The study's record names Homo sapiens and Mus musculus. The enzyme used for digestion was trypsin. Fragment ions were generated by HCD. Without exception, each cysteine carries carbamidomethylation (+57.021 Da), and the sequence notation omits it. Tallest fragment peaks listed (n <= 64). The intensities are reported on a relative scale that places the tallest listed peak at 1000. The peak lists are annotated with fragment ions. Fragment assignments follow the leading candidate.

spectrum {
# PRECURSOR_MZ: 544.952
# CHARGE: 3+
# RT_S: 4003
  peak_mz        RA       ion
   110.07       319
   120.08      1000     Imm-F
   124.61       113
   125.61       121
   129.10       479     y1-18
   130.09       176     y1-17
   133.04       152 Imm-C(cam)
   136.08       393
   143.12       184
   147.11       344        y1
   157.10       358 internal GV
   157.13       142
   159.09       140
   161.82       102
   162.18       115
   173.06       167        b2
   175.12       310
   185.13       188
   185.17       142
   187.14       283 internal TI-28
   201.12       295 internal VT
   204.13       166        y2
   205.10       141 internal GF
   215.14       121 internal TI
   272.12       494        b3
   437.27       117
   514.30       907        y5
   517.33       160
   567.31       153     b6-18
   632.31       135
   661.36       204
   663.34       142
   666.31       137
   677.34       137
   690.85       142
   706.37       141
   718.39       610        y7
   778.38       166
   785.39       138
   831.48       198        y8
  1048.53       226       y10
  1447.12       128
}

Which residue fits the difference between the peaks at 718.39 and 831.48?
Delta = 113.09; match: leucine or isoleucine (L/I) (residue mass 113.08).

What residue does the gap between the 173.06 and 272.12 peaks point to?
The step is 99.06; valine (V) has residue mass 99.07 and matches it.

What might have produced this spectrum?
  DGVVTIGCIGFPNVGK (confidence 99%)

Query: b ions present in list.
b2 and b3.

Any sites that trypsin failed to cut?
No.

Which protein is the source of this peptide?
Guanine nucleotide-binding protein-like 1 (Gnl1, P36916, Mus musculus), residues 358 to 373.

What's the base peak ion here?
The annotation at m/z 120.08 is Imm-F, which stands for the immonium ion of phenylalanine.